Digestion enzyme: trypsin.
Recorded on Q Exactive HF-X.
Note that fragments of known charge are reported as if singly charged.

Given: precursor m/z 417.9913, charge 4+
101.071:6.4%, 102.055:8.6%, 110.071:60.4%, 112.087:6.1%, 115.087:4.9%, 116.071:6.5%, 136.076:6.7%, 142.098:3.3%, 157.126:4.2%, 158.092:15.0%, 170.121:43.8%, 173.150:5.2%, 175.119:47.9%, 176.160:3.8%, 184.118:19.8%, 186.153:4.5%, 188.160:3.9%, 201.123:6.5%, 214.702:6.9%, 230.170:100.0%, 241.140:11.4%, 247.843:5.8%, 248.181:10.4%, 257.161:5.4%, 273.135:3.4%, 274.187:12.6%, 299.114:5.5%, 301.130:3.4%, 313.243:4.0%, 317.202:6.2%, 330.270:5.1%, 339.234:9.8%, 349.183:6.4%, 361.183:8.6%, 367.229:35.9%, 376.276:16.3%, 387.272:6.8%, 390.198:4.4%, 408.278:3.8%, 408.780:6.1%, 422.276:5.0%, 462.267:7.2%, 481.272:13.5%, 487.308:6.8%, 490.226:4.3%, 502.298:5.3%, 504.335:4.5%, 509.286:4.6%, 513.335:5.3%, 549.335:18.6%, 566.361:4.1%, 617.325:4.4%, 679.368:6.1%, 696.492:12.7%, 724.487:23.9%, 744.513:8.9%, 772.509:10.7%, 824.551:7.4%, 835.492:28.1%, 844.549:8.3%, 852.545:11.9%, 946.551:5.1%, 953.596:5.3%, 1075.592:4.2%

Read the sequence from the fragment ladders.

From precursor m/z 417.9913 and charge 4+, the neutral mass comes to 1667.936 Da.

From a start of water plus a proton (19.018), the y ions read from the C-terminal end:
y1 175.119: +156.101 = R
y ion 361.183: +186.064 = possibly W, or A + D, or E + G
y ion 490.226: +129.043 = E
y ion 946.551: +456.325 = possibly K(+229.16) + V
y ion 1075.592: +129.041 = E
From the final y ion to the whole peptide (MH+): 593.35 = an unresolved gap

Stepping through the b ions from the N-terminus, beginning from a proton (1.007):
b1 367.229: +366.222 = H with the terminal +229.16
b2 481.272: +114.043 = N

From b 481.272, y 1075.592 and the neutral mass: 113.09 = L/I

Sequence with mass gaps: [TMT6plex]-HNLE[456.325]E[186.064]R. Read L as L or I.

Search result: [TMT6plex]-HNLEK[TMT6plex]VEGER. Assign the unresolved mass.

K[TMT6plex]V weighs 456.326, for the gap of 456.325.
GE weighs 186.064, for the gap of 186.064.
Total: 1667.936 Da calculated, 1667.936 Da from the precursor.

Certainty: fairly confident, 95%
Peak labels: y1 = 175.119, y3 = 361.183, y4 = 490.226, y6 = 946.551, y7 = 1075.592, b1 = 367.229, b1^2+ = 184.118, b2 = 481.272, b2^2+ = 241.140, y1-NH3 = 158.092, a1 = 339.234, a3 = 566.361, imm(E) = 102.055, imm(H) = 110.071, imm(R-NH3) = 112.087, whole tag = 230.170
Probably mixed in: [TMT6plex]-HK[TMT6plex]QEADDIVR, charge 4, m/z 417.99; its peaks: y2 = 274.187, y3 = 387.272, y4 = 502.298, y5 = 617.325, b2 = 724.487, b3 = 852.545